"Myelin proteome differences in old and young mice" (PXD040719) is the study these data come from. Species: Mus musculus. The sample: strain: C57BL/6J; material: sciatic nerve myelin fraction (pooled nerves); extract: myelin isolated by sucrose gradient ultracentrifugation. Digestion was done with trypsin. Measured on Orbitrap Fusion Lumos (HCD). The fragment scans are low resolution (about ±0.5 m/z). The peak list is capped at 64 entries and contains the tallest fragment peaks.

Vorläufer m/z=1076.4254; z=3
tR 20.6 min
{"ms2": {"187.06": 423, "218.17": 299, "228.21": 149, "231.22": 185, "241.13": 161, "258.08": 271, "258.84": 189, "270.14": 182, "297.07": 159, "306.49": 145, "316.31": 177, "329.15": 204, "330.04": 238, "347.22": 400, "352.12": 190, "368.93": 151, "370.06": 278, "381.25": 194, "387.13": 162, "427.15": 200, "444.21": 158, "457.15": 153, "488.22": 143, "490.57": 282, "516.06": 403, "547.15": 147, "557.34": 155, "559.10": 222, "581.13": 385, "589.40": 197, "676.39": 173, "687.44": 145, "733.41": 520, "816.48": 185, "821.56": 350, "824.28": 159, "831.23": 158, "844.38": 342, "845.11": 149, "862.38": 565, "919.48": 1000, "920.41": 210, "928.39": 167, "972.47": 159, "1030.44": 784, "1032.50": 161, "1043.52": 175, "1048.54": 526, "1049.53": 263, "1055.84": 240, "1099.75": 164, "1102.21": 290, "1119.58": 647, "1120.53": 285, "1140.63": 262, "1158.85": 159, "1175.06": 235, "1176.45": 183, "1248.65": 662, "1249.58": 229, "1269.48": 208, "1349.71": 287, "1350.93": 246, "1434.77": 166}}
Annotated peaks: b2 (187.06), y2 (218.17), y3 (347.22), y6 (676.39), y7 or b7 (733.41), b8-H2O (844.38), y8 or b8 (862.38), y9 or b9 (919.48), b10-H2O (1030.44), y10 or b10 (1048.54), y11 (1119.58), y11 13C (1120.53), b11 (1176.45), y12 (1248.65), y12 13C (1249.58), y13 (1349.71)
First choice: EGSSEKDEGEQEEEEGETEAEGEGEEAEAK
Confidence: very strong
Monoisotopic mass: 3226.2553 Da
Precursor mass error: -0.3 ppm
Matched intensity: 43%
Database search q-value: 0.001
Taxon: Mus musculus